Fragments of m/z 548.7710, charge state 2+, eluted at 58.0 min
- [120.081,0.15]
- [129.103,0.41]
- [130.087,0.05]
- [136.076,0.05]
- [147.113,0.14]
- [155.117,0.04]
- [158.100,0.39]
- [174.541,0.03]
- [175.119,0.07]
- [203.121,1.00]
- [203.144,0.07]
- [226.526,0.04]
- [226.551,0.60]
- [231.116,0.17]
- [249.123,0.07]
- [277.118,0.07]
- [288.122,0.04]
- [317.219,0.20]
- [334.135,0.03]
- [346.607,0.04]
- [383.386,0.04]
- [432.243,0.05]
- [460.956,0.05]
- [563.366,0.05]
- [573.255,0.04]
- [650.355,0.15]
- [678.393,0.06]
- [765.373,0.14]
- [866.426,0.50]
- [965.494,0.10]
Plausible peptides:
#1 MVTDAFDGLK - high
Calculated monoisotopic mass: 1095.5270 Da
Explained intensity: 64%
Protein: NAD-binding protein (FOMPIDRAFT_160588, S8FYR4)
Residues: 260-269
Identified fragments: 120.081 = Imm-F, 129.103 = y(1)-H2O, 130.087 = y(1)-NH3, 147.113 = y(1), 203.121 = a(2), 231.116 = b(2), 288.122 = internal TDA, 317.219 = y(3), 432.243 = y(4), 650.355 = y(6), 765.373 = y(7), 866.426 = y(8), 965.494 = y(9)

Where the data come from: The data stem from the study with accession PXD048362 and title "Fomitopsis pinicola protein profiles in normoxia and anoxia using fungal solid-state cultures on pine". The sample under study is from Fomitopsis pinicola. Digestion enzyme: trypsin. The measurements were made on Orbitrap Exploris 480.